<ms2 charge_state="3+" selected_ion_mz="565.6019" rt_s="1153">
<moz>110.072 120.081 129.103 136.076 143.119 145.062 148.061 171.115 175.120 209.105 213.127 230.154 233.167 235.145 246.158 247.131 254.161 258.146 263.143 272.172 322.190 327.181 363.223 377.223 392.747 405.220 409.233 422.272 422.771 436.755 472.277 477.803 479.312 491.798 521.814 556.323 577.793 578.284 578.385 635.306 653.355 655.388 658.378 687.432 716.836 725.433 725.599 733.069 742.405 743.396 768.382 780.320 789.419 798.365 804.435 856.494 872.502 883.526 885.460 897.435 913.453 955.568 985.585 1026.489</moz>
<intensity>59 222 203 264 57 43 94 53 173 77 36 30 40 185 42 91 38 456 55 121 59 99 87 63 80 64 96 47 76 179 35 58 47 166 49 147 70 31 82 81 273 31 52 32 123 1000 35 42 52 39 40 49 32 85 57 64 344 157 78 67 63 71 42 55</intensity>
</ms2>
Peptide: VYYDKEEDPFHPR (confident, 99%)
Modifications: none; Error: +6.0 ppm; Bond coverage: 10 of 12; From protein: Heterodisulfide reductase (GFC01_12475, A0A6N7ISK2); Neutral mass: 1693.784 Da; Order not shown by the fragments: V1-Y2, P9-F10
Assigned peaks: 110.072 imm(H) | 120.081 imm(F) | 136.076 imm(Y) | 175.120 y1 | 235.145 a2 | 254.161 y2-H2O | 263.143 b2 | 272.172 y2 | 327.181 y5(2+) | 409.233 y3 | 577.793 y9(2+) | 635.306 y10(2+) | 653.355 y5 | 716.836 y11(2+) | 768.382 y6 | 798.365 b6 | 897.435 y7 | 1026.489 y8
Probable co-eluting peptide: SGLFPRPKVE/2 at m/z 565.32, with 145.062 b2 | 148.061 y1 | 247.131 y2 | 258.146 b3 | 472.277 y4 | 725.433 y6 | 872.502 y7 | 883.526 b8 | 985.585 y8

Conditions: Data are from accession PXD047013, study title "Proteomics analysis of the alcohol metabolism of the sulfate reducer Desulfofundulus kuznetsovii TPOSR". Sample organism: Desulfofundulus sp. TPOSR. Conditions of this sample: strain: TPOSR (DSM 110707); genome: GCF_011393055.1; material: cells; treatment: lactate (20 mM) as electron donor; time: mid-exponential phase. Enzyme: trypsin. Run on Orbitrap Exploris 480, fragmented with HCD.